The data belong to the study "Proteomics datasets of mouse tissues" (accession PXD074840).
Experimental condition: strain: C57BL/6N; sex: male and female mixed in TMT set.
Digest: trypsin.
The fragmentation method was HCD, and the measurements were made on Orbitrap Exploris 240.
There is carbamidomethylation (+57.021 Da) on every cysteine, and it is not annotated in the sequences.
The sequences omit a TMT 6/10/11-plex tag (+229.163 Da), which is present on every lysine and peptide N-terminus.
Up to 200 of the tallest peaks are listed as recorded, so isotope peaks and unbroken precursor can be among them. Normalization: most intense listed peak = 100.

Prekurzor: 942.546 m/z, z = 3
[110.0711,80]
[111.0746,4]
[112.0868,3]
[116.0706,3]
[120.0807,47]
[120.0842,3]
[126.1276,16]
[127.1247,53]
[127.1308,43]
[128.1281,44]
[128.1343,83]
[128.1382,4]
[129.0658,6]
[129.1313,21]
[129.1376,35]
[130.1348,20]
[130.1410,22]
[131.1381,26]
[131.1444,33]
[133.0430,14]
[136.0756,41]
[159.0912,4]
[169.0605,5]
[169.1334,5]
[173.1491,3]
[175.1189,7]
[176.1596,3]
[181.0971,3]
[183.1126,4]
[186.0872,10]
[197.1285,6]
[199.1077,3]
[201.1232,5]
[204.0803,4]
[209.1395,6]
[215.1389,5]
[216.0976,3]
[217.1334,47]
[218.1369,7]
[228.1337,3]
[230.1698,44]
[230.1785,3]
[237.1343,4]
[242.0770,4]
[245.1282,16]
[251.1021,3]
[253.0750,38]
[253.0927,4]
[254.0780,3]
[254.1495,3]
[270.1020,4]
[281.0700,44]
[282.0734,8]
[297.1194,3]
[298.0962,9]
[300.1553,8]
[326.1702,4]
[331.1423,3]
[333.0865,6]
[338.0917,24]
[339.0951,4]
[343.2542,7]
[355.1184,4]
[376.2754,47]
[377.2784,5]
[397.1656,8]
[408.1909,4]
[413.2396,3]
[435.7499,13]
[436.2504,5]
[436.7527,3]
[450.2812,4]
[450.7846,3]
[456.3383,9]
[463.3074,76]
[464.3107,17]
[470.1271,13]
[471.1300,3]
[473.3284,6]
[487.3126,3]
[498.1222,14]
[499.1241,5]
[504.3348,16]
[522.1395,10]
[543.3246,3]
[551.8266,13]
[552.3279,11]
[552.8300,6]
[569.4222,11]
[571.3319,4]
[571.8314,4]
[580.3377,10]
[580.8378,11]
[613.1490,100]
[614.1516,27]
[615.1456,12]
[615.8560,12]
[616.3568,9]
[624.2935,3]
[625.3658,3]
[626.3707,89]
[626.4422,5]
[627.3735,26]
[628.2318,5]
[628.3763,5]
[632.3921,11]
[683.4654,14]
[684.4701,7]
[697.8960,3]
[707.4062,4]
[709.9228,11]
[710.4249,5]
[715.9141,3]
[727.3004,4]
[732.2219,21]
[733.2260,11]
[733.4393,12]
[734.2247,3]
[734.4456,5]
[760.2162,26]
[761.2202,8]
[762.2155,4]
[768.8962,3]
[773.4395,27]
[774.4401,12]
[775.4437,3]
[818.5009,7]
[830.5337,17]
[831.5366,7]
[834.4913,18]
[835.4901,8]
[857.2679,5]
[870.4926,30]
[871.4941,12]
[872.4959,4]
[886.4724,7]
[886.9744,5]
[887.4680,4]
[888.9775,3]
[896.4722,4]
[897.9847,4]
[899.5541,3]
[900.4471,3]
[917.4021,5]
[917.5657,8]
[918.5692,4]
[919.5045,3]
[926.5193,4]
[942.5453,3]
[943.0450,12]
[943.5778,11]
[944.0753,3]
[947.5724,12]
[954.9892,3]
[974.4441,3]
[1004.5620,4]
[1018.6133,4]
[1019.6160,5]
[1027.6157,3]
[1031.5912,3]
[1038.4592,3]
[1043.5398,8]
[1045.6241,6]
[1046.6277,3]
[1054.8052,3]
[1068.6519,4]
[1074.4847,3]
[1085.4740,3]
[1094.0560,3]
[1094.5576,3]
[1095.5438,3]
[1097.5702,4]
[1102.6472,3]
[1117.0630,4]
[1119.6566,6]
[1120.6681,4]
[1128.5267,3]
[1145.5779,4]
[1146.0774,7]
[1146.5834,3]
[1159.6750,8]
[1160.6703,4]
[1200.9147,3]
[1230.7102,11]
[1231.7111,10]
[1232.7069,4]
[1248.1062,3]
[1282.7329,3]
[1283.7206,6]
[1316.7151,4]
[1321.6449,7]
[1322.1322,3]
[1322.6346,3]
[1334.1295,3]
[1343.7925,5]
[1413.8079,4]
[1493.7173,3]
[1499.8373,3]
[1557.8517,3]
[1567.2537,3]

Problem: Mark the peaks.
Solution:
mz,ion
376.2754,y1+
504.3348,y2+
632.3921,y3+
733.4393,y4+
834.4913,y5+
947.5724,y6+
1018.6133,y7+
1119.6566,y8+
343.2542,b1+
456.3383,b2+
569.4222,b3+
626.4422,b4+
683.4654,b5+
830.5337,b6+
917.5657,b7+
1045.6241,b8+
1102.6472,b9+
1159.6750,b10+
1230.7102,b11+
1343.7925,b12+
487.3126,y2-NH3+
899.5541,b7-H2O+
1027.6157,b8-H2O+
942.5453,p+++
186.0872,GGA internal
228.1337,LGG internal
120.0807,F immonium
136.0756,Y immonium
230.1698,intact tag
126.1276,reporter
127.1247,reporter
127.1308,reporter
128.1281,reporter
128.1343,reporter
128.1382,reporter
129.1313,reporter
129.1376,reporter
130.1348,reporter
130.1410,reporter
131.1381,reporter
131.1444,reporter
377.2784,y1+ isotope
684.4701,b5+ isotope
734.4456,y4+ isotope
831.5366,b6+ isotope
835.4901,y5+ isotope
918.5692,b7+ isotope
1019.6160,y7+ isotope
1046.6277,b8+ isotope
1120.6681,y8+ isotope
1160.6703,b10+ isotope
1231.7111,b11+ isotope
1232.7069,b11+ 2nd isotope

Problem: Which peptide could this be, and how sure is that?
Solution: IILGGFSQGGALSLYTALTTQQK
Reliability: 0.99

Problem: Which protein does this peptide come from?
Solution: Acyl-protein thioesterase 1 (Lypla1, P97823), residues 113 to 135.

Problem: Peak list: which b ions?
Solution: b1, b2, b3, b4, b5, b6, b7, b8, b9, b10, b11 and b12.